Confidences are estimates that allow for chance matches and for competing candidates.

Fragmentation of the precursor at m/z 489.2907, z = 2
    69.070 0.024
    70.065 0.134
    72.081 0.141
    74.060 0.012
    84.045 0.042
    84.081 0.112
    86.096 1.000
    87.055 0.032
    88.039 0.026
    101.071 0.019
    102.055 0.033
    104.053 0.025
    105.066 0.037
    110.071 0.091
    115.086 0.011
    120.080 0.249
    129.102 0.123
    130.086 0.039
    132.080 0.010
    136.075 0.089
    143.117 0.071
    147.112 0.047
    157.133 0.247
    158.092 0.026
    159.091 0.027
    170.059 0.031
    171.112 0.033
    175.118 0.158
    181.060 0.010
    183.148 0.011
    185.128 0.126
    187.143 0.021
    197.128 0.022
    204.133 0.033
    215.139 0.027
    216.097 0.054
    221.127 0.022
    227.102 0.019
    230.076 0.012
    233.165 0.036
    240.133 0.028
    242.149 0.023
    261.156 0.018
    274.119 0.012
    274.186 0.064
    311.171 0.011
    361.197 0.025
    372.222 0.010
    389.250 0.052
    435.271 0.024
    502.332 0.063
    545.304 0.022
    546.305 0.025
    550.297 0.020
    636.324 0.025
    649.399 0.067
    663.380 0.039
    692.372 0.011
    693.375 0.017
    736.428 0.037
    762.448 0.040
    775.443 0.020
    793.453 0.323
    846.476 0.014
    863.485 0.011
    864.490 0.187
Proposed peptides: {"LAGSFLTLR": "near certain"}
Molecular formula: C45H76N12O12
Theoretical neutral mass: 976.5706 Da
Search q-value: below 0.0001
Species: Mytilus edulis
Residues the ladder does not order: T7-L8
Fragment ions:
74.060	immonium T
86.096	immonium L/I
120.080	immonium F
157.133	a2
158.092	y1-NH3
175.118	y1
185.128	b2
187.143	LT-CO internal
197.128	LT-H2O internal
215.139	LT internal
216.097	AGS internal
233.165	FL-CO internal
242.149	b3
261.156	FL internal
311.171	b4-H2O
372.222	y3-NH3
389.250	y3
502.332	y4
649.399	y5
736.428	y6
775.443	y7-H2O
793.453	y7
846.476	y8-H2O
864.490	y8

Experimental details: Sample source (organism): Mytilus edulis. Cleaved with trypsin. Measured on Q Exactive.